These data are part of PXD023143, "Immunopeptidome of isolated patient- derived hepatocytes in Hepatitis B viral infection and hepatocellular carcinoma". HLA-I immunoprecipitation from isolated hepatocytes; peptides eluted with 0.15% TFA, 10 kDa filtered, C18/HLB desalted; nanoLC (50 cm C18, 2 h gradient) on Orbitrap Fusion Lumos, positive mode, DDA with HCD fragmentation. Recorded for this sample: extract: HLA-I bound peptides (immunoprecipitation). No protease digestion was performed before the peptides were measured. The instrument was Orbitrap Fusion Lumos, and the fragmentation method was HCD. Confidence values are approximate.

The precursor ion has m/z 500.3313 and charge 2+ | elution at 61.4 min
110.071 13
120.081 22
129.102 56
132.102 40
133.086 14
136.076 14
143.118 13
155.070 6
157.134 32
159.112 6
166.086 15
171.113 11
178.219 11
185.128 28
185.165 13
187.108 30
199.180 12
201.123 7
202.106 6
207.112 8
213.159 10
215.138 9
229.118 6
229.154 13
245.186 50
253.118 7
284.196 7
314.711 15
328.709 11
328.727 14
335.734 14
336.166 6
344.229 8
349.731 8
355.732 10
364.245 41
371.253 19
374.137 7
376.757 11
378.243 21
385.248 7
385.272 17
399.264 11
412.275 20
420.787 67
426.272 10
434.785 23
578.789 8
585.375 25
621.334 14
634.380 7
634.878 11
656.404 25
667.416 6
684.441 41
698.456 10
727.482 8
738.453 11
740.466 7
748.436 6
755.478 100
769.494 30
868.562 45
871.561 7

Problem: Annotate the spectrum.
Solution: {"y1": 132.102, "y2": 245.186, "internal-LVA": 284.196, "b3": 344.229, "b7²⁺": 378.243, "b8-NH3²⁺": 426.272, "b8²⁺": 434.785, "b5": 585.375, "b6-NH3": 667.416, "b6": 684.441, "a7": 727.482, "b7-NH3": 738.453, "b7": 755.478, "b8": 868.562, "y8": 871.561}

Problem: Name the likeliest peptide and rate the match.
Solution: KSKQLVALL - 95%; alternatively LTRTLLGII - 5%
More than one sequence is compatible with the scan.

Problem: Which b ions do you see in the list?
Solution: b3, b5, b6, b7 and b8.

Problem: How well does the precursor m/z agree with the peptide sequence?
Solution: Error -0.8 ppm vs. calculated m/z 500.3317.

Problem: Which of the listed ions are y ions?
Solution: y1, y2 and y8.